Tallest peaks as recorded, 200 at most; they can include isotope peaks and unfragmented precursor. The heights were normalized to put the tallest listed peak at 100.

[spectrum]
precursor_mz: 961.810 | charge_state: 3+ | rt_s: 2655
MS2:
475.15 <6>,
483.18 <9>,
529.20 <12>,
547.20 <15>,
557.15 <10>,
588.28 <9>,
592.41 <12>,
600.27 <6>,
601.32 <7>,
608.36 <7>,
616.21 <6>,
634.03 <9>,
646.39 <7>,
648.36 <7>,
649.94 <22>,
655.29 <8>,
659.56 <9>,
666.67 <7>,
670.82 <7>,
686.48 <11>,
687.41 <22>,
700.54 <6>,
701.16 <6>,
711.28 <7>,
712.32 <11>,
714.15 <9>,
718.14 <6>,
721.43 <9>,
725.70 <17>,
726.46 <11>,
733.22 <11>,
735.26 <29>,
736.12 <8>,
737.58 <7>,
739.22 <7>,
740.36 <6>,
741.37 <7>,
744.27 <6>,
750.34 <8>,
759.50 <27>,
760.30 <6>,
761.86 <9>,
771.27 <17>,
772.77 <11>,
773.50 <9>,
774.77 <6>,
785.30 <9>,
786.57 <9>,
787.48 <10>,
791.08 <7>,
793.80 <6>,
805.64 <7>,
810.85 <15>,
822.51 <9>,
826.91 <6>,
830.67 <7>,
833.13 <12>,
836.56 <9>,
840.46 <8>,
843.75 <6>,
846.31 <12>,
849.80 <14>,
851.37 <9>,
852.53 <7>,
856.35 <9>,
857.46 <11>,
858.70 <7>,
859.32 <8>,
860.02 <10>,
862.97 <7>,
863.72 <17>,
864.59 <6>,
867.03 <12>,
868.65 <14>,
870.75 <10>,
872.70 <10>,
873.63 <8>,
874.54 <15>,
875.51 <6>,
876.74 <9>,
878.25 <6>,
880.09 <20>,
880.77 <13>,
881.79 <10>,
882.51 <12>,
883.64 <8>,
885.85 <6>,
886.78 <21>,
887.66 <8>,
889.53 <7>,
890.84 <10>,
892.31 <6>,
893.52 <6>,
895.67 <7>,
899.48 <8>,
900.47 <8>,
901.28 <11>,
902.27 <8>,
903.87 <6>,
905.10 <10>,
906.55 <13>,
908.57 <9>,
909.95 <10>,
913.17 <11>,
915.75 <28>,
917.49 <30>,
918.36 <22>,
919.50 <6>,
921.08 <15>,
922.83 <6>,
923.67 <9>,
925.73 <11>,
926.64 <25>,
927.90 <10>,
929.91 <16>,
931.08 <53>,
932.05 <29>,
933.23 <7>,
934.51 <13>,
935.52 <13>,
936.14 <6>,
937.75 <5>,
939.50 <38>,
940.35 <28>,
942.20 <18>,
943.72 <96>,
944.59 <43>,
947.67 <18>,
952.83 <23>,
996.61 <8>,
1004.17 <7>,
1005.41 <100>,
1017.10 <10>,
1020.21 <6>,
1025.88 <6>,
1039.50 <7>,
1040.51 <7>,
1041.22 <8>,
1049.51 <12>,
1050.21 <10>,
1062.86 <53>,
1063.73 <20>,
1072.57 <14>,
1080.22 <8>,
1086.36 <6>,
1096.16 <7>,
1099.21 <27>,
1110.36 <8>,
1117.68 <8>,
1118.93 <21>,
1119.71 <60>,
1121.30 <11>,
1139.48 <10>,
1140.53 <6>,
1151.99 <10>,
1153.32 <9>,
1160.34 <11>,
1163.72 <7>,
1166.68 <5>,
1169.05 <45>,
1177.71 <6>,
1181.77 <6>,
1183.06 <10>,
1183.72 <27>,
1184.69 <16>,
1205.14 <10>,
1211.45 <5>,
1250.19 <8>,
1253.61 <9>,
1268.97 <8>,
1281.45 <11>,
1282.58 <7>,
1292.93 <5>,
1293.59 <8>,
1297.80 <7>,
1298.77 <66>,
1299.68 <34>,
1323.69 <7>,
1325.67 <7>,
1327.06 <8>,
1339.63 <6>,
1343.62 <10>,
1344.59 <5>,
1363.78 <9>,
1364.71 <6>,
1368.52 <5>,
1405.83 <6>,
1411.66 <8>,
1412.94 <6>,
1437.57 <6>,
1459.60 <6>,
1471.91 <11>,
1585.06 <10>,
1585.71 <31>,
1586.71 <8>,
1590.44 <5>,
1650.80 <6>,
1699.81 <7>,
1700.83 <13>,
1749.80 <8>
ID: AFQTVVLDPEGDAQ[+0.9840]IDPNWVVLN[+0.9840]QGR 0.50; alternatively AFQTVVLDPEGDAQ[+0.9840]IDPNWVVLNQ[+0.9840]GR 0.35
Localization is not certain.
Protein: Cartilage oligomeric matrix protein (COMP, P49747); Observed mass: 2882.408 Da
Matched peaks (best match): 588.28: y5 | 646.39: b6 | 687.41: y6 | 759.50: b7 | 786.57: y7 | 857.46: b8-17 | 874.54: b8 | 875.51: b8 13C | 899.48: b17(2+) | 1005.41: y18(2+) | 1049.51: b19(2+) | 1062.86: y19(2+) | 1099.21: b20(2+) | 1119.71: y20(2+) | 1166.68: y10-17 | 1169.05: y21(2+) | 1183.72: y10 | 1184.69: y10 13C | 1205.14: b22(2+) | 1298.77: y11 | 1299.68: y11 13C | 1325.67: b13-18 | 1343.62: b13 | 1344.59: b13 13C | 1585.71: b15 | 1586.71: b15 13C | 1700.83: b16

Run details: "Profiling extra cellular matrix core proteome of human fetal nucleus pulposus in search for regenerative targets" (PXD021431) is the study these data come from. Organism: Homo sapiens. Cleavage enzyme: trypsin. Run on LTQ Orbitrap Velos, fragmented with CID. Fragment m/z values are accurate only to about 0.5.